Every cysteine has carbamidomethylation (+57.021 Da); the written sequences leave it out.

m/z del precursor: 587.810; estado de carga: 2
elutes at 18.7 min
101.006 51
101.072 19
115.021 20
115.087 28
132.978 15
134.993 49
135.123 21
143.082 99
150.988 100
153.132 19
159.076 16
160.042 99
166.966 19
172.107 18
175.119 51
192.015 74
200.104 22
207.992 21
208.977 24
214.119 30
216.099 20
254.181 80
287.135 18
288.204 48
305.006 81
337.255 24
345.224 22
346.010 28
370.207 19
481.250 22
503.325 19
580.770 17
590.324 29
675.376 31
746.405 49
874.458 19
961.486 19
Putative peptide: AAASGAAGDK(+6)DTK(+6)
ID confidence: confident
Alternatives: none in contention
Formula: C34[13C]12H79N15O20
Intensity explained: 37%
Source protein: Cytoskeleton-associated protein 5 (Ckap5, A2AGT5)
Protein positions: 521-533
Assigned peaks:
| m/z | ion |
|---|---|
| 153.132 | y1 |
| 254.181 | y2 |
| 503.325 | y4 |
| 675.376 | y6 |
| 746.405 | y7 |
| 874.458 | y9 |
| 961.486 | y10 |
| 481.250 | y10^2 |
| 143.082 | b2 |
| 214.119 | b3 |
| 135.123 | y1-H2O |
| 115.087 | a2 |
| 200.104 | internal GAA |
| 216.099 | internal ASG |
| 287.135 | internal AASG |

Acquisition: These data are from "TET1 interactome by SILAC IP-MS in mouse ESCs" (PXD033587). The sample material stems from Mus musculus. Experimental condition: material: embryonic stem cells; silac mix: Tet1 FLAG IP (light) vs empty vector IP (heavy). Peptides were produced with trypsin as the protease. The spectra come from LTQ Orbitrap Velos, and fragmentation was by HCD.